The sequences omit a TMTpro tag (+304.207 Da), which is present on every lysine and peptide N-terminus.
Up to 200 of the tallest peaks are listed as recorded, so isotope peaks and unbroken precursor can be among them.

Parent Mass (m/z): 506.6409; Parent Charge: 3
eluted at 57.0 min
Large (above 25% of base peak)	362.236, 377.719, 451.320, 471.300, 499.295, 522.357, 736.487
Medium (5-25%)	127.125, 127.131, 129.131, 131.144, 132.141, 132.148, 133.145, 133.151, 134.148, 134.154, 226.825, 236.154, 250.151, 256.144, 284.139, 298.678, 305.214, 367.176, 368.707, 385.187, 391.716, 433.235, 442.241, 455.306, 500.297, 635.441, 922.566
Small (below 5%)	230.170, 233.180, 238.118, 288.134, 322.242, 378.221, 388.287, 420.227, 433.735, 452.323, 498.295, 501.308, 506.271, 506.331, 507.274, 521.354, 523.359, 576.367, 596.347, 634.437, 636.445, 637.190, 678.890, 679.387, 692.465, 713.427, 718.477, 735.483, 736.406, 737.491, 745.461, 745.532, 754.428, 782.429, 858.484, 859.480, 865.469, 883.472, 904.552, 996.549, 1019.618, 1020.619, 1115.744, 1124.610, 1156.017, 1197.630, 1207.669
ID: GHPWTLAK
ID confidence: secure
Mods: only the fixed ones
Molecular formula: C59[13C]14H114N14[15N]4O16
Calculated monoisotopic mass: 1516.9011 Da
Share of listed intensity explained: 83%
Backbone bonds with an ion: 7 of 7
Source protein: Fumarylacetoacetase-like C-terminal domain-containing protein (Bd1253, Q6MNK0)
Position in protein: 91-98
Organism: Bdellovibrio bacteriovorus
Neutral mass: 1516.901 Da
Peak annotations:
ion	m/z
tag reporter	127.125
tag reporter	127.131
tag reporter	129.131
tag reporter	131.144
tag reporter	132.141
tag reporter	132.148
tag reporter	133.145
tag reporter	133.151
tag reporter	134.148
tag reporter	134.154
b2^2+	250.151
int PW-CO	256.144
int PW	284.139
int WT	288.134
b3^2+	298.678
tag ion	305.214
b1	362.236
int PWT-H2O	367.176
int PWT	385.187
b4^2+	391.716
b5-H2O^2+	433.235
b5-H2O^2+ isotope	433.735
b5^2+	442.241
y1	451.320
y1 isotope	452.323
a2	471.300
b2	499.295
b2 isotope	500.297
y6-H2O^2+	501.308
y2	522.357
y2 isotope	523.359
b3	596.347
y3	635.441
y3 isotope	636.445
y4-H2O	718.477
y4	736.487
y4 isotope	737.491
a4	754.428
b4	782.429
b5-H2O	865.469
b5	883.472
y5-H2O	904.552
y5	922.566
b6	996.549
y6	1019.618
y6 isotope	1020.619

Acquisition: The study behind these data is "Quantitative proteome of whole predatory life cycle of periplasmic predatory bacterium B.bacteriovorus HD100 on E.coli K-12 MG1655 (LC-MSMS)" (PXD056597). Organism(s): Bdellovibrio bacteriovorus HD100. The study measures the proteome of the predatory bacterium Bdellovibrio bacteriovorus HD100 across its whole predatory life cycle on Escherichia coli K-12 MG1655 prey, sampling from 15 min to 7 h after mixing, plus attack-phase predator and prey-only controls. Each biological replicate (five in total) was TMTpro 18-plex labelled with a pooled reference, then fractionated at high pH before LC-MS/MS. Sample conditions: strain: HD100 and K-12 MG1655; material: cell pellet; genotype: wild type; medium: Ca/HEPES buffer. The protein sample was treated with trypsin for digestion. Acquired on Orbitrap Fusion Lumos.